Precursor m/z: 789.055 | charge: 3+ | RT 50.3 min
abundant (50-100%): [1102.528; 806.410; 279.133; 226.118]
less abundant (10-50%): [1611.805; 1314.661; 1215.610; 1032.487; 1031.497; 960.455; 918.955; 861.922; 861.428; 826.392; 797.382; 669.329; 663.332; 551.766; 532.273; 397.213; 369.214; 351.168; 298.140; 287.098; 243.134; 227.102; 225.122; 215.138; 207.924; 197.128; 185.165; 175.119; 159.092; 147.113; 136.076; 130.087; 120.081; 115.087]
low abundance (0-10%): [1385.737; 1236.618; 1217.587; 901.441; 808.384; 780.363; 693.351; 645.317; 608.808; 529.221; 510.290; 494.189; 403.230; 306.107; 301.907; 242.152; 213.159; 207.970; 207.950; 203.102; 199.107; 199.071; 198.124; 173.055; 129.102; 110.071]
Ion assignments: 226.118 is int(PQ) | 806.410 is y14++ | 1102.528 is y9 | 1215.610 is y10 | 215.138 is a2 | 136.076 is imm(Y) | 298.140 is int(PEA) | 1031.497 is y8 | 960.455 is y7 | 1611.805 is y14 | 175.119 is y1 | 225.122 is b2-H2O | 185.165 is int(VI-CO) | 227.102 is int(PE) | 669.329 is y5 | 287.098 is int(GDN) | 797.382 is y6 | 861.922 is y15-NH3++ | 918.955 is y16++ | 861.428 is y15-H2O++ | 1314.661 is y11 | 532.273 is y4 | 243.134 is b2 | 551.766 is y9++ | 693.351 is y12++ | 510.290 is int(PEAVI) | 213.159 is int(VI) | 198.124 is int(PQ-CO) | 529.221 is b5 | 403.230 is y3 | 1385.737 is y12 | 199.107 is int(PE-CO) | 173.055 is int(GD) | 780.363 is y6-NH3 | 110.071 is imm(H)
Top candidate: ELGDNPQPEAVIAAYQHEIDR
Probability correct: 0.99
Modified residues: none; Formula: C102H157N29O36; Calculated monoisotopic mass: 2364.1346 Da; Cleavages seen: 14 of 20; Observed mass: 2364.143 Da; Order not shown by the fragments: E1-L2, G3-N5, P6-Q7, P8-E9, I19-D20

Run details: Proteins were subjected to digestion with trypsin. Measured on Q Exactive (HCD).